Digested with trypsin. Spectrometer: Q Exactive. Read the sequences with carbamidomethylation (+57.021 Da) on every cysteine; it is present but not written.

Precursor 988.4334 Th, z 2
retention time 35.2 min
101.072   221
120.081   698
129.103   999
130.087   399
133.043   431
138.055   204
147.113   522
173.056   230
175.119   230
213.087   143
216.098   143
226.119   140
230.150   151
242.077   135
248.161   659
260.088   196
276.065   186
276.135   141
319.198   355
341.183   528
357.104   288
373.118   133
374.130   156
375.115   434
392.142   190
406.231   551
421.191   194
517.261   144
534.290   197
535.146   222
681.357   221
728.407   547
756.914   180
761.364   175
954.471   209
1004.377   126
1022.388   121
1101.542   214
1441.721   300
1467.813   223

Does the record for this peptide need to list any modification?
Yes, report deamidation on N1.

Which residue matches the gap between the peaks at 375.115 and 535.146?
The gap comes to 160.031. The residue that fits is cysteine (C) with carbamidomethylation, residue mass 160.031.

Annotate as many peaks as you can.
[(147.113, "y1 +K"), (248.161, "y2 +T"), (319.198, "y3 +A"), (406.231, "y4 +S"), (534.290, "y5 +Q"), (681.357, "y6 +F"), (954.471, "y8 +CL"), (1101.542, "y9 +F"), (1441.721, "y12 +PDK"), (173.056, "b2 +N[Deamidated]G"), (260.088, "b3 +S"), (375.115, "b4 +D"), (535.146, "b5 +C"), (1022.388, "b9"), (129.103, "y1-H2O"), (130.087, "y1-NH3"), (230.150, "y2-H2O"), (517.261, "y5-NH3"), (242.077, "b3-H2O"), (357.104, "b4-H2O"), (1004.377, "b9-H2O"), (213.087, "PD internal"), (216.098, "QS internal"), (276.065, "DC internal"), (276.135, "FQ internal"), (341.183, "PDK internal"), (373.118, "DCP internal"), (421.191, "FCL internal"), (761.364, "PDKFCL internal"), (101.072, "imm Q"), (120.081, "imm F"), (133.043, "imm C(cam)")]

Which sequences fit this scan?
#1 N[Deamidated]GSDCPDKFCLFQSATK: near certain, 98%

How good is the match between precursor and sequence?
The theoretical value, m/z 988.4299, yields a relative error of +3.6 ppm.